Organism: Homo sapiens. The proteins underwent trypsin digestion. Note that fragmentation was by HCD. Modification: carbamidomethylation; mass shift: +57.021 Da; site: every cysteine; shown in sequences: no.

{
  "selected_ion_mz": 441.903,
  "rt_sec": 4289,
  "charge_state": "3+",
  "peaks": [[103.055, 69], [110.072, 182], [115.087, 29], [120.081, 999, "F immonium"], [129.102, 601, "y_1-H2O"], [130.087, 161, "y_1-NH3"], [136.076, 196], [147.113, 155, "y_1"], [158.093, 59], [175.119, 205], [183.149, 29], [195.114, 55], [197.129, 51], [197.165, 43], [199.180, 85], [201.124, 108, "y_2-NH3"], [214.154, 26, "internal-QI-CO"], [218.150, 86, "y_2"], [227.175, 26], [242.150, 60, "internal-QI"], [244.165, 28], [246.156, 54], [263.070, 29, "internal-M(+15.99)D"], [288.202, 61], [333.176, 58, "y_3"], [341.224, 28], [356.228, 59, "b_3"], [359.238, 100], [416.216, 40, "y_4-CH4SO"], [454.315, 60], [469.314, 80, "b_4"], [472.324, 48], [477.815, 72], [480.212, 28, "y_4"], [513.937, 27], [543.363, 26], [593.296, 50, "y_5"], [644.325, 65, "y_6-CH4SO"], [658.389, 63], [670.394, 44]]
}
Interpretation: KVQIFDLM(+15.99)DAK
Confidence: 99%
Modifications: oxidation on M8; Share of listed intensity explained: 61%; Backbone bonds with an ion: 7 of 10; Source protein: Serine/threonine-protein kinase Nek7 (NEK7, Q8TDX7); Organism: Homo sapiens